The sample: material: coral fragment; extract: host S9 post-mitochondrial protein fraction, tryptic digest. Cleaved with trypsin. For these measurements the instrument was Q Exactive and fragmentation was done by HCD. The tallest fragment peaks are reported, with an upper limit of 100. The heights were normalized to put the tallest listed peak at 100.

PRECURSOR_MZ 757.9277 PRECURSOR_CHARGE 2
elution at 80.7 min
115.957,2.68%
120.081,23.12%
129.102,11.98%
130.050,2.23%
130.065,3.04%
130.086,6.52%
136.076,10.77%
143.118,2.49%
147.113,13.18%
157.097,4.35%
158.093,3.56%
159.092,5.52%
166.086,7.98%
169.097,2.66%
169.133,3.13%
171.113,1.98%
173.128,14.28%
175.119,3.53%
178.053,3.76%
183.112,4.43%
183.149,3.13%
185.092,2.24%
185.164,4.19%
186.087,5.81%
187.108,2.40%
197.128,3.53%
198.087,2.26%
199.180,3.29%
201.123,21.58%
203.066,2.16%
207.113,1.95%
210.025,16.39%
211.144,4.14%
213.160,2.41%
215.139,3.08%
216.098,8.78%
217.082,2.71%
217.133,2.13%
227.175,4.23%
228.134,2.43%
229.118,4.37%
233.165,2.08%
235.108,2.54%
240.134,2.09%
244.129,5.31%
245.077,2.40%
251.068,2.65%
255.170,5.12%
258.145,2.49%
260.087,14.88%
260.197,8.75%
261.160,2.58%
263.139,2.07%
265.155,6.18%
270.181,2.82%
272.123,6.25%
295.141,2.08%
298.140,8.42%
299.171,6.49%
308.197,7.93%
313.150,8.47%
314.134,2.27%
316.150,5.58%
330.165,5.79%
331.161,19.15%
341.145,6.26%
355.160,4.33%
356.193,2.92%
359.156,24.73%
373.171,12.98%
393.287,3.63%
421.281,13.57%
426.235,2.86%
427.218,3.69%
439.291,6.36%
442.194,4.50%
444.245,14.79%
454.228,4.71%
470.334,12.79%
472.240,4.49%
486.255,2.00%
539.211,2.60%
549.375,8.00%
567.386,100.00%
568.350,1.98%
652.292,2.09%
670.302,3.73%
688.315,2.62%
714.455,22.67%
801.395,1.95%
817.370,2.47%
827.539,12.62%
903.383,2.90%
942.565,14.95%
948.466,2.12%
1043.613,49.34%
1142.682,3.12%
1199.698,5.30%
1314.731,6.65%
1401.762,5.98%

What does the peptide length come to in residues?
The peptide has 14 residues.

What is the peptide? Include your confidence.
* ISDGVTDLFPPLIK (0.99)

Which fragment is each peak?
120.081 immonium F, 129.102 y1-H2O, 130.086 y1-NH3, 147.113 y1, 157.097 internal GV, 173.128 a2, 183.112 b2-H2O, 183.149 internal PL-CO, 199.180 internal LI-CO, 201.123 b2, 203.066 internal SD, 211.144 internal PL, 217.082 internal TD, 227.175 internal LI, 229.118 internal DL, 233.165 internal LF-CO, 240.134 internal GVT-H2O, 258.145 internal GVT, 260.087 internal SDG, 260.197 y2, 261.160 internal LF, 272.123 internal DGV, 298.140 b3-H2O, 308.197 internal PPL, 316.150 b3, 330.165 internal TDL, 355.160 b4-H2O, 359.156 internal SDGV, 373.171 b4, 421.281 internal PPLI, 444.245 a5, 454.228 b5-H2O, 470.334 y4, 472.240 b5, 567.386 y5, 670.302 b7-H2O, 688.315 b7, 714.455 y6, 801.395 b8, 827.539 y7, 942.565 y8, 948.466 b9, 1043.613 y9, 1142.682 y10, 1199.698 y11, 1314.731 y12, 1401.762 y13

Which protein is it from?
Glutathione S-transferase (PLOB_00001231, A0ABN8Q1B5), residues 94 to 107.

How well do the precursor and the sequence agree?
Computed m/z 757.9269, giving +1.1 ppm error.

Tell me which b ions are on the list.
b2, b3, b4, b5, b7, b8 and b9.